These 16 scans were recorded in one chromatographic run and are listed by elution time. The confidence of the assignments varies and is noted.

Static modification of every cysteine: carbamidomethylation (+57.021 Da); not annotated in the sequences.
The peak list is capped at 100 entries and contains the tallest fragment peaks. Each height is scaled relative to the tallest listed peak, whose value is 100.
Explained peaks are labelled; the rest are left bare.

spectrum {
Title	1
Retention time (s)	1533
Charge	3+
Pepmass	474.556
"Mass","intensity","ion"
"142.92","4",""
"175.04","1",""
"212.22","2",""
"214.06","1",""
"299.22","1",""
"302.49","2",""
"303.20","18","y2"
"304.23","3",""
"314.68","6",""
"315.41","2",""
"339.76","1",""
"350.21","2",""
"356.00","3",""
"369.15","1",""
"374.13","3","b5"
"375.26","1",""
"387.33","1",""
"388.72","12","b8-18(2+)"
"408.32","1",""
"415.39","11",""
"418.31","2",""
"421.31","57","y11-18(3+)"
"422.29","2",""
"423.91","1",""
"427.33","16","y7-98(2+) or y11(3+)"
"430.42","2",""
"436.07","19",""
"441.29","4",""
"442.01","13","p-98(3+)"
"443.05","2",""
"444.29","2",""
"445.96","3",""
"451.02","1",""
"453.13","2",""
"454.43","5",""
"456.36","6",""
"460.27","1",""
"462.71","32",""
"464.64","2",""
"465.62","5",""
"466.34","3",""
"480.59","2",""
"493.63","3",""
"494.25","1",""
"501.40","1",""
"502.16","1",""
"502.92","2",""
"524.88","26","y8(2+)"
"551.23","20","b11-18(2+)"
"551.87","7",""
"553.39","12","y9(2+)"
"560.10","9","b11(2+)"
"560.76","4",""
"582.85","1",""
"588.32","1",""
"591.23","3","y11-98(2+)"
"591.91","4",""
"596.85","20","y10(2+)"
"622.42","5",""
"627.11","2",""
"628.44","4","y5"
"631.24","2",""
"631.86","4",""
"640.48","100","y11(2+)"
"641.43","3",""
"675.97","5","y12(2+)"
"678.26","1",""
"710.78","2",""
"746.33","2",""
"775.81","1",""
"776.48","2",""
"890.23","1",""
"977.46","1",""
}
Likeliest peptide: AASSGPRS(ph)PLDQR, probability 0.98
Elemental formula: C54H93N20O23P

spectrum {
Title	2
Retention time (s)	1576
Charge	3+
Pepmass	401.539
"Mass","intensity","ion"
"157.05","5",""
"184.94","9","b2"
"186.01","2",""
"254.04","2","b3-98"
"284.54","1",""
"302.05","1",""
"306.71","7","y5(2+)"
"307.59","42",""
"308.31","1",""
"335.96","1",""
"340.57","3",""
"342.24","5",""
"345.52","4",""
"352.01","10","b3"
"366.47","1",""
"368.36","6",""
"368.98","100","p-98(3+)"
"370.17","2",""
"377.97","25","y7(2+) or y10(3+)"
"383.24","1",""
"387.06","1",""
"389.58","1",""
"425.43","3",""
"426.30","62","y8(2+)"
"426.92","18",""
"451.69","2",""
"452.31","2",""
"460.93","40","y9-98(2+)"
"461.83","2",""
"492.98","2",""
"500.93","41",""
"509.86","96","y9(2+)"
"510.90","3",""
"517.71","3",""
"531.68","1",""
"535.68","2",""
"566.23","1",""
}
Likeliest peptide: ALS(ph)PAAPRPSR, probability 0.99
Elemental formula: C48H84N17O17P

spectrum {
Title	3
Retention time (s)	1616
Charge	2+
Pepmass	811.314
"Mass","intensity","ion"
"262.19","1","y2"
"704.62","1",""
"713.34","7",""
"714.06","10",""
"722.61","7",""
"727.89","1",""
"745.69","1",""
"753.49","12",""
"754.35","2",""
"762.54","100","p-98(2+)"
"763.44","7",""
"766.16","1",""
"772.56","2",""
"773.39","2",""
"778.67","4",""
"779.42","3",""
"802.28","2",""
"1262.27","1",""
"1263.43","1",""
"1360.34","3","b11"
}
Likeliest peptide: S(ph)RSASS(ph)LHVCDSR, probability 0.25 / S(ph)RSAS(ph)SLHVCDSR, probability 0.20 / S(ph)RS(ph)ASSLHVCDSR, probability 0.15 / SRS(ph)ASS(ph)LHVCDSR, probability 0.05
The fragments leave the site open.

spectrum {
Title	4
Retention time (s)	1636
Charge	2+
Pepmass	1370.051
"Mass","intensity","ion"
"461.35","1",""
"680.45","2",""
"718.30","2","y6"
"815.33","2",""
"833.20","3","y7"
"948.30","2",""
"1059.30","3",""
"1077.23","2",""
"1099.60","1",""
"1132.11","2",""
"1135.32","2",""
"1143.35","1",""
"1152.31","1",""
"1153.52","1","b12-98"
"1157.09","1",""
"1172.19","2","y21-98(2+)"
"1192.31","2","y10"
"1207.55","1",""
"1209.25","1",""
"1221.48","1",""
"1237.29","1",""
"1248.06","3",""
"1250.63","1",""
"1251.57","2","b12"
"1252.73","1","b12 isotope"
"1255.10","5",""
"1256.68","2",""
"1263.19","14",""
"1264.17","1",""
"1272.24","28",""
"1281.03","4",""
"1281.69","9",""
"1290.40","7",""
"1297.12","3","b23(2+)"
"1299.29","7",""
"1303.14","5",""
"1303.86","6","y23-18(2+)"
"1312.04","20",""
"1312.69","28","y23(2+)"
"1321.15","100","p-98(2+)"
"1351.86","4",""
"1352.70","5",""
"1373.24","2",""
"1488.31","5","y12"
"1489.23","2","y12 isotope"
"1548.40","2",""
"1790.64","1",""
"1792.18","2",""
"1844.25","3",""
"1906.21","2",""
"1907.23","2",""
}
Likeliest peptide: NLAKPGVTS(ph)TSDS(ph)EDEDDQEGEKK, probability 0.40 / NLAKPGVTSTS(ph)DS(ph)EDEDDQEGEKK, probability 0.25 / NLAKPGVT(ph)STSDS(ph)EDEDDQEGEKK, probability 0.15 / NLAKPGVTST(ph)SDS(ph)EDEDDQEGEKK, probability 0.15
The fragments leave the site open.

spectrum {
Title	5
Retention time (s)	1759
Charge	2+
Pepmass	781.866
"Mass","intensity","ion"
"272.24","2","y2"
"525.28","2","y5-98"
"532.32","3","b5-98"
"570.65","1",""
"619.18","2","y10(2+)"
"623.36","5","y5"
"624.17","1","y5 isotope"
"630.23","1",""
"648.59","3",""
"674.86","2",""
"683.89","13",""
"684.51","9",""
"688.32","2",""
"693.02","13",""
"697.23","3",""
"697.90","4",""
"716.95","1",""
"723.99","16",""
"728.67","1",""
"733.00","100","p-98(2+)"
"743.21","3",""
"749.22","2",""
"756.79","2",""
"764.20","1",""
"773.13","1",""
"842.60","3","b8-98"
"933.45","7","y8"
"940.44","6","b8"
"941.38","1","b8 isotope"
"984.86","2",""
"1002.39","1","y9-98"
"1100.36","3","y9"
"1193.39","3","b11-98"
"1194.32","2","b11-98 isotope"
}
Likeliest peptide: VLLHS(ph)PGRPSS(ph)PR, probability 0.75 / VLLHS(ph)PGRPS(ph)SPR, probability 0.15
The fragments leave the site open.

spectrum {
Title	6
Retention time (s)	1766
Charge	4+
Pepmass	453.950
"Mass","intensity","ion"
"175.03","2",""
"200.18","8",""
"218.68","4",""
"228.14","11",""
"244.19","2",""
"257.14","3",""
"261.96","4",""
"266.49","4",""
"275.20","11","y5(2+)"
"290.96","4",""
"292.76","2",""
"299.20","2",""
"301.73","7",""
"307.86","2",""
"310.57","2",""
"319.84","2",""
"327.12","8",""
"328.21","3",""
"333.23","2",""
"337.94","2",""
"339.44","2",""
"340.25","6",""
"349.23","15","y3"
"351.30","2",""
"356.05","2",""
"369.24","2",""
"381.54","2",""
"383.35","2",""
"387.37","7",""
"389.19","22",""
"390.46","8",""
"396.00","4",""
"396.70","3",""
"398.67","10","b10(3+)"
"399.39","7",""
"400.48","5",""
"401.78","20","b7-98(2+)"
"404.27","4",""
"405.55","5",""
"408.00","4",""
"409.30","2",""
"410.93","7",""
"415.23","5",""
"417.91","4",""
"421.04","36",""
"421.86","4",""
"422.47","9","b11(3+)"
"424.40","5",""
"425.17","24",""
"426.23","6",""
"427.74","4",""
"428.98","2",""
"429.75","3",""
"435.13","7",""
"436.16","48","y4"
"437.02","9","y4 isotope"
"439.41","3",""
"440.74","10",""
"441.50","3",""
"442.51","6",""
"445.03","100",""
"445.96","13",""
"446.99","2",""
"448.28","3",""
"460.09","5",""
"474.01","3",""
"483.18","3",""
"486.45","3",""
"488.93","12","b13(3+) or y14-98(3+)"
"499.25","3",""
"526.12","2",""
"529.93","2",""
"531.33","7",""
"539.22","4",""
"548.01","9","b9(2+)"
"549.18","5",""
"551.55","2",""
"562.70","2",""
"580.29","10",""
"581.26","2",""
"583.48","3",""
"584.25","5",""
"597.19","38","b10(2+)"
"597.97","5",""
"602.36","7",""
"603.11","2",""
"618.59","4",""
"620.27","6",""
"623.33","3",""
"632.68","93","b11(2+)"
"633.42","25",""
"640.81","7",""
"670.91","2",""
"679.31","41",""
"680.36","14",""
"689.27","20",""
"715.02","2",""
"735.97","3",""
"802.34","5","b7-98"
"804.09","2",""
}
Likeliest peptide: NHS(ph)GS(ph)RTPPVALSSSR, probability 0.40 / NHSGS(ph)RT(ph)PPVALSSSR, probability 0.30 / NHS(ph)GSRT(ph)PPVALSSSR, probability 0.25
The fragments leave the site open.

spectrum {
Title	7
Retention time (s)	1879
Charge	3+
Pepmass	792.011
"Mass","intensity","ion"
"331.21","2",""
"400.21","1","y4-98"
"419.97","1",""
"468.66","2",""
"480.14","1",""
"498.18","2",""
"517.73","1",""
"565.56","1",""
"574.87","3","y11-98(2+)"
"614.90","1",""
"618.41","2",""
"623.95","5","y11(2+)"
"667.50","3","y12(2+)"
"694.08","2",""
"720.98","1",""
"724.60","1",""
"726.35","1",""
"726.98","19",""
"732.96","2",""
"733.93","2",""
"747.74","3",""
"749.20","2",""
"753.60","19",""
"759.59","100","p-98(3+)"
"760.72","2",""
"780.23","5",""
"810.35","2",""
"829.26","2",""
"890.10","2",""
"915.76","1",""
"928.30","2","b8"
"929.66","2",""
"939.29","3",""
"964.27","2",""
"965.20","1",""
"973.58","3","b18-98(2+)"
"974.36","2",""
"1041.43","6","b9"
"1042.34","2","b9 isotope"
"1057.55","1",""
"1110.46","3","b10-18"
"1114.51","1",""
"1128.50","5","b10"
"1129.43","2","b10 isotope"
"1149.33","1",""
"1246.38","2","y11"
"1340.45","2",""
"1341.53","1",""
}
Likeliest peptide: SPERTEEVLSPDGS(ph)PSKS(ph)PSK, probability 0.90 / SPERTEEVLSPDGS(ph)PSKSPS(ph)K, probability 0.05
The fragments leave the site open.
Elemental formula: C92H154N26O43P2

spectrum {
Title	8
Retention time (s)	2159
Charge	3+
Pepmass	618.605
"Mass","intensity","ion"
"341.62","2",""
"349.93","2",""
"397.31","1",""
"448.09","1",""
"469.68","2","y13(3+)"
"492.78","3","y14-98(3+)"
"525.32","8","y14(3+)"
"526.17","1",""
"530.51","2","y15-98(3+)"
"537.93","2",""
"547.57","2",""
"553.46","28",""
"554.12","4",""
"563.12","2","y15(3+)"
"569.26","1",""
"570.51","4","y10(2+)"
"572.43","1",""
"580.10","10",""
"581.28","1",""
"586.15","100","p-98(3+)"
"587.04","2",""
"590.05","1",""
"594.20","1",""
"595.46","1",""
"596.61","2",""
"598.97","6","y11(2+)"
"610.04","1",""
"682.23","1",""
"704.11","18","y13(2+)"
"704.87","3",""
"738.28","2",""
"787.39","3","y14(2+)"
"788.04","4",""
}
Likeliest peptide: S(ph)LS(ph)PLGGRDESPVSHR, probability 0.90
Elemental formula: C70H118N24O31P2

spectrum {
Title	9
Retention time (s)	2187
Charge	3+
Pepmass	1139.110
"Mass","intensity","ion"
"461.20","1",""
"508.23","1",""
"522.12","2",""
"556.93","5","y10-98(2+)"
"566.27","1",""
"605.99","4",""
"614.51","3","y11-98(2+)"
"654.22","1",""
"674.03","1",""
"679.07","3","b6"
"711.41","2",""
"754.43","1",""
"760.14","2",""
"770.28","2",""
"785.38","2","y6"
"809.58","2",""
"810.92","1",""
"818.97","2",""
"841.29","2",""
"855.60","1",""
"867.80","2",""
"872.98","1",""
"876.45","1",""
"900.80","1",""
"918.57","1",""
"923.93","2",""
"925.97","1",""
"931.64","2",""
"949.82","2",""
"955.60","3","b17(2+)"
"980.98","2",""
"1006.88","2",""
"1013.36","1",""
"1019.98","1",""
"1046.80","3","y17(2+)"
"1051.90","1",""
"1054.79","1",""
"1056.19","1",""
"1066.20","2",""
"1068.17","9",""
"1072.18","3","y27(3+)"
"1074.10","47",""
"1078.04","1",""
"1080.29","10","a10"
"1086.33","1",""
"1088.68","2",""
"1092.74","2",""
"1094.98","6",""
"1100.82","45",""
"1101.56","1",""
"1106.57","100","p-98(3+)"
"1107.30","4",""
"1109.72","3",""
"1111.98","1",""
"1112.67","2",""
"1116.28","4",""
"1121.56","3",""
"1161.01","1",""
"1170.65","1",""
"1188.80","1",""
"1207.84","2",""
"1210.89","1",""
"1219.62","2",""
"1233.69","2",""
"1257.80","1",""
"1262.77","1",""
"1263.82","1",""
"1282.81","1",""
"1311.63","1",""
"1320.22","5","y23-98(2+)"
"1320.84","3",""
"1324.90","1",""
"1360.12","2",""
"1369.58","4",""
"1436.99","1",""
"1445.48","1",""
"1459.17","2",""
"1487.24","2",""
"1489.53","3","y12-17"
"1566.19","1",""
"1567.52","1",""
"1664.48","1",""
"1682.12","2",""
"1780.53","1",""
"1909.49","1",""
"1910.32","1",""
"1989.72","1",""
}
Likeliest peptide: SNTTCDGDKESEIEDVET(ph)DSGNS(ph)PEDLRR, probability 0.40 / SNTTCDGDKESEIEDVET(ph)DS(ph)GNSPEDLRR, probability 0.35
The fragments leave the site open.

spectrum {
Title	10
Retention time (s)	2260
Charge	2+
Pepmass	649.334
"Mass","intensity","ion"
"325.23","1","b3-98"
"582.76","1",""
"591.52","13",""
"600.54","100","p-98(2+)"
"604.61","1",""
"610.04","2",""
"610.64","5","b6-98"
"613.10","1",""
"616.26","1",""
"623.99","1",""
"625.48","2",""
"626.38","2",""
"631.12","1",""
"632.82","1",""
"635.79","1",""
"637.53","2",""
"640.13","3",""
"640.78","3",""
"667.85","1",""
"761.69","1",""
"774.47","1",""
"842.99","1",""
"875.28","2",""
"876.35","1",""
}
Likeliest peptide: RVS(ph)TLANTLSR, probability 0.85 / RVST(ph)LANTLSR, probability 0.05
The fragments leave the site open.
Elemental formula: C50H93N18O20P

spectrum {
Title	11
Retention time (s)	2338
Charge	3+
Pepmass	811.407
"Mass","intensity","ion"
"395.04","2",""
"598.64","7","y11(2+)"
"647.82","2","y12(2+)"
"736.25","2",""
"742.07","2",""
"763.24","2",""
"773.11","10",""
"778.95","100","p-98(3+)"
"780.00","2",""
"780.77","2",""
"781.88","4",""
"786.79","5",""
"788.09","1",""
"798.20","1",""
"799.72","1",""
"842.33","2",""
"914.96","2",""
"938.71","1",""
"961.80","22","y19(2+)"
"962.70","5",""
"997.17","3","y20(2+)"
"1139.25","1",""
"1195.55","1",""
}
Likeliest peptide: (ac)-S(ph)ETAPAASSTLVPAPVEKPSSKR, probability 0.70 / (ac)-SET(ph)APAASSTLVPAPVEKPSSKR, probability 0.20
The fragments leave the site open.

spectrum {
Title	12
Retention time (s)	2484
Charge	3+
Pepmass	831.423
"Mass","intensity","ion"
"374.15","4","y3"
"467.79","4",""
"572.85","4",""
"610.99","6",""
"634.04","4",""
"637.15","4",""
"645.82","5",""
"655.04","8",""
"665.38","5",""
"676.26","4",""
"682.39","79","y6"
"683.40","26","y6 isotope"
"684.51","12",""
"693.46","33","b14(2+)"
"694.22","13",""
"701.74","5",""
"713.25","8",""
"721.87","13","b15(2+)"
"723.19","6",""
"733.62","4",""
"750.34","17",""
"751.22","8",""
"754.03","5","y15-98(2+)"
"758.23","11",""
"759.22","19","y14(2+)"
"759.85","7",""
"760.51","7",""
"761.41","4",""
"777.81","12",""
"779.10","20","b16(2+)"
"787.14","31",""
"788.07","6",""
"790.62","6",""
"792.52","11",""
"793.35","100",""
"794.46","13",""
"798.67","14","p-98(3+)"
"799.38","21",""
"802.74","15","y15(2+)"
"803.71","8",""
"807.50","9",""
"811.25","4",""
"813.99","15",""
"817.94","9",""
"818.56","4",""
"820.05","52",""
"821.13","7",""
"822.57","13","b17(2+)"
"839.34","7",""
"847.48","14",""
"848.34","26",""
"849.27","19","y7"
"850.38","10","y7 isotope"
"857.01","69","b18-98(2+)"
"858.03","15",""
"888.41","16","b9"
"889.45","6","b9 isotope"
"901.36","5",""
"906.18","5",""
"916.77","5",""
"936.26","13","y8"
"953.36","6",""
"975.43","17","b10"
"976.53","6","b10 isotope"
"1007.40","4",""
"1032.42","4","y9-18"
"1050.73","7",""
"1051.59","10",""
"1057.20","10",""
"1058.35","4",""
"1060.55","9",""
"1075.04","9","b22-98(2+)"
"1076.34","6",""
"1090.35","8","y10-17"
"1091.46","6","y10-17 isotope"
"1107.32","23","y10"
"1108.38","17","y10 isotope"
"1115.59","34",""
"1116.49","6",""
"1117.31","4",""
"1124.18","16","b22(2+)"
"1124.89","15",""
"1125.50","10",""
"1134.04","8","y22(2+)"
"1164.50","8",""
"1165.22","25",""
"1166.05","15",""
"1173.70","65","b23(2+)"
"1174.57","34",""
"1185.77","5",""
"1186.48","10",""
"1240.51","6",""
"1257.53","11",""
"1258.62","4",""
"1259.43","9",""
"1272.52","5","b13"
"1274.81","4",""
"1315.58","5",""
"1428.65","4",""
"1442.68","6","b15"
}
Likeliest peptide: KPPPTGNPVSPLSLGNSS(ph)PPNQVK, probability 0.98
Elemental formula: C106H175N30O37P

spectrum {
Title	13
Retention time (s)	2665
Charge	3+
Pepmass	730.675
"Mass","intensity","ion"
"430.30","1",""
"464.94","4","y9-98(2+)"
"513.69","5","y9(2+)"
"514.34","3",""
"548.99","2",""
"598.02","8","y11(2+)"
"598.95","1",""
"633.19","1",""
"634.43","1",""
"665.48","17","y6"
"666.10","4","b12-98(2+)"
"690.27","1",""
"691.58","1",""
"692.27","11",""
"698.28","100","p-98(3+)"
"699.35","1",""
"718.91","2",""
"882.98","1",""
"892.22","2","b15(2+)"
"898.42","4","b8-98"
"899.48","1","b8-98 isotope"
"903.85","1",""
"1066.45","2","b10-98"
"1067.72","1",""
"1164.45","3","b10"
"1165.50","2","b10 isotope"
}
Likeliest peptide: RIDFTPVS(ph)PAPS(ph)PTRGFGK, probability 0.50 / RIDFT(ph)PVSPAPS(ph)PTRGFGK, probability 0.40
The fragments leave the site open.

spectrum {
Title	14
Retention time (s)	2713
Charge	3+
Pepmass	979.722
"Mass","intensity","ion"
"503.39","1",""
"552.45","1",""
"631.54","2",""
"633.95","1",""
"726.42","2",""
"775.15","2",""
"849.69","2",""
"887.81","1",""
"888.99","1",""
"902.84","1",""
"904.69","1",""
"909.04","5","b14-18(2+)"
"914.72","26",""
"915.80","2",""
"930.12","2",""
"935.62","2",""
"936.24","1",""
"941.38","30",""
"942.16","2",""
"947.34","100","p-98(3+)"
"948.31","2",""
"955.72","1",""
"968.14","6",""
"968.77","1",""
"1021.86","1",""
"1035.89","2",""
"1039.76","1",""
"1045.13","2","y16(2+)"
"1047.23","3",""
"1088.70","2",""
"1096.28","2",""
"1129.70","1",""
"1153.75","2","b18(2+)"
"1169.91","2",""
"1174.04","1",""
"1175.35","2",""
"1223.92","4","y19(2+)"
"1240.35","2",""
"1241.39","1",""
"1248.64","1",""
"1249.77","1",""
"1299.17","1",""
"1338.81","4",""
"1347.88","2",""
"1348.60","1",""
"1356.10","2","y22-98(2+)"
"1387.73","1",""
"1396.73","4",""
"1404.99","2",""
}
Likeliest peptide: KNTFTAWS(ph)EEDS(ph)DYEIDDRDVNK, probability 0.55 / KNTFTAWSEEDS(ph)DY(ph)EIDDRDVNK, probability 0.15 / KNTFT(ph)AWSEEDS(ph)DYEIDDRDVNK, probability 0.10 / KNTFT(ph)AWS(ph)EEDSDYEIDDRDVNK, probability 0.05
The fragments leave the site open.

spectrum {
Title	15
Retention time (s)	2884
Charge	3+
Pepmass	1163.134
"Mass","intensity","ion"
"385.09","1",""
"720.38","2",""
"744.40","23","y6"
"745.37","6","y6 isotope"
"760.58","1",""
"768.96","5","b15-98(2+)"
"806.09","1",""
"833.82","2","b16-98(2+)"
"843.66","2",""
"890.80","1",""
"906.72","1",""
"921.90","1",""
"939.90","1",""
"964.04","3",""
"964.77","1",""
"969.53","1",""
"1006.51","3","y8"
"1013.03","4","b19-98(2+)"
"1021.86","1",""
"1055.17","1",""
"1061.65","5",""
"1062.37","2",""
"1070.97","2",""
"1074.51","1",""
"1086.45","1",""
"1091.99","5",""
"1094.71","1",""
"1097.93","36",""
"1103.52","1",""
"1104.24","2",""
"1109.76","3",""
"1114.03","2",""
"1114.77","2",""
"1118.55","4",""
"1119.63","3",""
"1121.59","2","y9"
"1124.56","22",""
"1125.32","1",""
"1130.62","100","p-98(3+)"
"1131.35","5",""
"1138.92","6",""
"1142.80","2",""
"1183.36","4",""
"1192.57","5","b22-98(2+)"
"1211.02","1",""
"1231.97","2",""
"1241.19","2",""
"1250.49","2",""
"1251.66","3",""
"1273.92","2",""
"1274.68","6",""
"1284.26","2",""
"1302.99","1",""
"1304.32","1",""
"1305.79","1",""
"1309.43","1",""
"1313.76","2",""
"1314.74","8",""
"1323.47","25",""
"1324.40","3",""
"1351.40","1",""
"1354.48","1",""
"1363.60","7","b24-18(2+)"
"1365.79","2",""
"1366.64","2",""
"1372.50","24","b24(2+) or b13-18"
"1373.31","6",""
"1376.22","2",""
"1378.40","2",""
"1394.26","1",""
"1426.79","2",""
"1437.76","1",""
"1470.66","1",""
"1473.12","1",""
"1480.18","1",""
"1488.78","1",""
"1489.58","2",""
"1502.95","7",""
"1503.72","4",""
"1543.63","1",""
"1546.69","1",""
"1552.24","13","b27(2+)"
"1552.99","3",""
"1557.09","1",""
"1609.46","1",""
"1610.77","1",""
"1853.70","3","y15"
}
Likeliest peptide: ARADEATAGGS(ph)RS(ph)EDEDEDDEDYVPYVPLR, probability 0.45 / ARADEAT(ph)AGGSRS(ph)EDEDEDDEDYVPYVPLR, probability 0.40 / ARADEAT(ph)AGGS(ph)RSEDEDEDDEDYVPYVPLR, probability 0.10
The fragments leave the site open.

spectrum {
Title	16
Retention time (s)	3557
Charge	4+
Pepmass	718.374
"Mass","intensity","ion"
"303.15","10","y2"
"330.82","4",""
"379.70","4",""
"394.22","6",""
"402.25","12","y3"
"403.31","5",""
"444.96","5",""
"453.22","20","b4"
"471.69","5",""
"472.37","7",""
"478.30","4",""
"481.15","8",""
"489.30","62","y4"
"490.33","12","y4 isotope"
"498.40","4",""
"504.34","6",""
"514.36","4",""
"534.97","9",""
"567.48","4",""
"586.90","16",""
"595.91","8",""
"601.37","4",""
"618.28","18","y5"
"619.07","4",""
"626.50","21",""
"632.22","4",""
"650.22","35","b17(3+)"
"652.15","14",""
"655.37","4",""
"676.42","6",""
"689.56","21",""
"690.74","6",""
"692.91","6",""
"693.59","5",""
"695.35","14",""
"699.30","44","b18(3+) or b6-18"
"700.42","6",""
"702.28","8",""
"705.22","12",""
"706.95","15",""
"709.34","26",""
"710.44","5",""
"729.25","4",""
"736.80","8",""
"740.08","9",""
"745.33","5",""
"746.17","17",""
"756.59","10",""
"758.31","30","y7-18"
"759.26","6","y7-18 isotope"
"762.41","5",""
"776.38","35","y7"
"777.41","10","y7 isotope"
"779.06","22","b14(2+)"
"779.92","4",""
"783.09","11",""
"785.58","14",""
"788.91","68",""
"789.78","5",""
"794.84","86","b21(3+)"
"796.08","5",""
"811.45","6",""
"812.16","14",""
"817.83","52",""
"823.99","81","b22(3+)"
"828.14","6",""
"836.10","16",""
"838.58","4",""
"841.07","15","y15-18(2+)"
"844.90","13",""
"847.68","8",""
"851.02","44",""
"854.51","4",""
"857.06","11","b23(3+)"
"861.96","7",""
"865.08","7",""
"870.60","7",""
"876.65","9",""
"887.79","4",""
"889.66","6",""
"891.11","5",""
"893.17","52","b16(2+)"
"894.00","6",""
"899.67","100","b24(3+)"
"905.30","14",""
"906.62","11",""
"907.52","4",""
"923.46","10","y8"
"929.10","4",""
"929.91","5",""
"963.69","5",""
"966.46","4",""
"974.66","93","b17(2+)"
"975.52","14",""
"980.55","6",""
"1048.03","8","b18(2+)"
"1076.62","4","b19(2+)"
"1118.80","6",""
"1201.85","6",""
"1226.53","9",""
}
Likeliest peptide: NKPLS(ph)PIKLTPTSVLDYFGTESVQR, probability 0.90 / NKPLSPIKLT(ph)PTSVLDYFGTESVQR, probability 0.05
The fragments leave the site open.
Elemental formula: C126H205N32O42P

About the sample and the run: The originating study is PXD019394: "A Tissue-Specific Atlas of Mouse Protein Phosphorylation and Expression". Species of origin: Mus musculus. Tissue protein extracts separated by SDS-PAGE (65 µg), gel slices digested in-gel with trypsin; phosphopeptides enriched by SCX fractionation and IMAC; LC-MS/MS on LTQ-Velos-Orbitrap. Recorded for this sample: run type: fraction series; material: testis; extract: phosphopeptides, SCX-IMAC enrichment; fraction: 10. The sample was digested using trypsin. Spectra were acquired by CID fragmentation. Fragments were measured at unit resolution, so match them within 0.5 m/z.